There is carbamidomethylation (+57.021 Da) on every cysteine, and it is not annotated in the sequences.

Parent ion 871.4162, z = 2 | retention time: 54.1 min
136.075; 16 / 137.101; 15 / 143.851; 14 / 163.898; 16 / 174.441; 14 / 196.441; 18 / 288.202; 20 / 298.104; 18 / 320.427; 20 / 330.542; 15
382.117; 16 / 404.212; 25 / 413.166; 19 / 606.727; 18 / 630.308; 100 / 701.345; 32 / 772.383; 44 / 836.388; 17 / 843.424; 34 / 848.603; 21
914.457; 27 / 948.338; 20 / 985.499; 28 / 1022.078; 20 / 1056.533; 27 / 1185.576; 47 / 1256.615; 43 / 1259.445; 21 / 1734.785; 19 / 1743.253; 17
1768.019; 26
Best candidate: EGEAVAEAAAAAAPEGEAK
Est. probability: 0.99
Modified residues: none
Chemical formula: C72H116N20O30
Matched intensity: 56%
Protein: MARCKS-like 1a (marcksl1a, A0A671WFJ7)
Species: Sparus aurata
Residues the ladder does not order: E1-V5, P14-E15, G16-K19
Assignments:
- 404.21: y4+
- 630.31: y6+
- 701.35: y7+
- 772.38: y8+
- 843.42: y9+
- 914.46: y10+
- 985.50: y11+
- 1056.53: y12+
- 1185.58: y13+
- 1256.62: y14+
- 298.10: b3-H2O+
- 413.17: int PEGE

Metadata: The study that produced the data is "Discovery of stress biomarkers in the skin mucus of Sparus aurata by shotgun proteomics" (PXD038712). Species of origin: Sparus aurata. The sample: material: skin mucus; treatment: hypoxia. Digested with trypsin. Tandem mass spectra were obtained on Q Exactive.